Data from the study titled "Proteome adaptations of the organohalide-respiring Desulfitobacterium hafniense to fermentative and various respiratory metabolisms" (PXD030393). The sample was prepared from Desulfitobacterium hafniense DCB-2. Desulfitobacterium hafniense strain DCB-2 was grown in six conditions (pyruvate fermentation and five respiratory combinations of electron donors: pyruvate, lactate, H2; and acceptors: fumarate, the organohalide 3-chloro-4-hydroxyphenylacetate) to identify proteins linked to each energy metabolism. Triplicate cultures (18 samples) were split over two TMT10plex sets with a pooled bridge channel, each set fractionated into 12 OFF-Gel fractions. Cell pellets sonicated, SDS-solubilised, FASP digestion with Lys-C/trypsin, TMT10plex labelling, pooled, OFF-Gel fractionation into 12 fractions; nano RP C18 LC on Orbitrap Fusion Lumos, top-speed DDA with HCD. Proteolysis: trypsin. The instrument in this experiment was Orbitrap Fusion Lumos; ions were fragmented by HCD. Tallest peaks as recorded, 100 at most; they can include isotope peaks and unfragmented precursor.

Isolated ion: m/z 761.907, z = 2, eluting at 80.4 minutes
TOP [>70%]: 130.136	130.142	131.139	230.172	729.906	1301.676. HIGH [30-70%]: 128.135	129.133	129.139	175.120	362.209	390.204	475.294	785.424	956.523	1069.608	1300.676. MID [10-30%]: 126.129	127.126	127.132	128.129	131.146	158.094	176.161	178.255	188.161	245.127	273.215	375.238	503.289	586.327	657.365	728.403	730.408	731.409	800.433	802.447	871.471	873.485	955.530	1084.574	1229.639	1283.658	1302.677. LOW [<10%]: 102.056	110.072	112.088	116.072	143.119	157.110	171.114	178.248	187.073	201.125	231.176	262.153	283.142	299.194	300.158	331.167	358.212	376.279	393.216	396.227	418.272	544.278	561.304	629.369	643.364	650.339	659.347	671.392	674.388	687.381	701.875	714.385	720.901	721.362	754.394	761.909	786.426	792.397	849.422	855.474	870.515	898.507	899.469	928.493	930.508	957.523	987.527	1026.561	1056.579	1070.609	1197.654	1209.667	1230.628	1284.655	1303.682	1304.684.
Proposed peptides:
* [TMT6plex]-C[Carbamidomethyl]IM[Oxidation]AAGLGELSR: 99%
Calculated monoisotopic mass: 1521.7846 Da
Bond coverage: 10 of 11
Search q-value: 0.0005
Species: Desulfitobacterium hafniense
Termini: one end was not made by the enzyme
Residues whose order the peaks leave open: G8-E9
Annotated peaks:
* 102.06 = imm E
* 112.09 = imm R-NH3
* 126.13 = tag reporter
* 127.13 = tag reporter
* 127.13 = tag reporter
* 128.13 = tag reporter
* 128.14 = tag reporter
* 129.13 = tag reporter
* 129.14 = tag reporter
* 130.14 = tag reporter
* 130.14 = tag reporter
* 131.14 = tag reporter
* 131.15 = tag reporter
* 157.11 = y1-H2O+
* 158.09 = y1-NH3+
* 175.12 = y1+
* 230.17 = whole tag
* 231.18 = whole tag iso1
* 245.13 = y2-NH3+
* 262.15 = y2+
* 300.16 = internal-LGE
* 358.21 = y3-NH3+
* 362.21 = a1+
* 375.24 = y3+
* 390.20 = b1+
* 393.22 = y8-NH3++
* 475.29 = a2+
* 503.29 = b2+
* 544.28 = y5-NH3+
* 561.30 = y5+
* 586.33 = b3-CH4SO+
* 657.37 = y6-NH3+
* 674.39 = y6+
* 714.39 = y7-NH3+
* 721.36 = b4+
* 728.40 = b5-CH4SO+
* 729.91 = p-CH4SO++
* 730.41 = p-CH4SO++ iso1
* 761.91 = p++
* 785.42 = y8-NH3+
* 786.43 = y8-NH3+ iso1
* 792.40 = b5+
* 802.45 = y8+
* 849.42 = b6+
* 855.47 = y9-H2O+
* 873.49 = y9+
* 898.51 = b7-CH4SO+
* 955.53 = b8-CH4SO+
* 956.52 = y10-CH4SO+
* 957.52 = y10-CH4SO+ iso1
* 1069.61 = y11-CH4SO+
* 1070.61 = y11-CH4SO+ iso1
* 1084.57 = b9-CH4SO+
* 1197.65 = b10-CH4SO+